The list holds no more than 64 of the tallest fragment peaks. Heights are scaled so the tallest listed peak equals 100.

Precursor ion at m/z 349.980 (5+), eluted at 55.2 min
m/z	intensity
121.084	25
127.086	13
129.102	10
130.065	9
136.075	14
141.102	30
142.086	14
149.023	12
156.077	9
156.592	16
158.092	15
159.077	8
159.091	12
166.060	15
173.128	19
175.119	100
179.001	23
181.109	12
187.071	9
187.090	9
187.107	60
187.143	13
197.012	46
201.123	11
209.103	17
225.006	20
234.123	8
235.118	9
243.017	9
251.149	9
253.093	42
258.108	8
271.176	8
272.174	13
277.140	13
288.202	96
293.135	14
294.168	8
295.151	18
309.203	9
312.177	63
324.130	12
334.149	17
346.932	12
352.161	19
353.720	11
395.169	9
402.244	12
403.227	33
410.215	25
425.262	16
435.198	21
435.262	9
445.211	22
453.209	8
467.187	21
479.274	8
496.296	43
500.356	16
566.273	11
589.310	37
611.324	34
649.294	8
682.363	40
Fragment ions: 156.592 (y2^2) | 158.092 (y1-NH3) | 175.119 (y1) | 258.108 (internal-ADA) | 294.168 (y2-H2O) | 295.151 (y2-NH3) | 312.177 (y2) | 324.130 (internal-HAD) | 352.161 (internal-DVH) | 395.169 (internal-HADA) | 410.215 (y7^2) | 425.262 (y3) | 453.209 (internal-HDVT) | 467.187 (internal-DVHD) | 479.274 (y4-NH3) | 496.296 (y4) | 611.324 (y5) | 682.363 (y6)
Assignment: FDVHDVTLHADAIHR
Estimated confidence: high
PTMs: none
Calculated mass: 1744.8645 Da
Matched intensity: 35%
Bonds covered: 7 of 14
Protein: Elongation factor 2 (EEF2, P13639)
Species: Homo sapiens
Precursor neutral mass: 1744.864 Da
Order not fixed by the main ion series: F1-L8

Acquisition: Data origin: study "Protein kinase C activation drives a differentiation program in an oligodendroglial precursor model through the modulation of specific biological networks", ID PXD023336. The specimen is from Homo sapiens. Recorded for this sample: strain: MO3.13 oligodendroglial cell line; material: cells; treatment: untreated control; medium: DMEM high glucose with 10% FBS. Digestion enzyme: trypsin. Fragmentation: HCD; instrument: Q Exactive.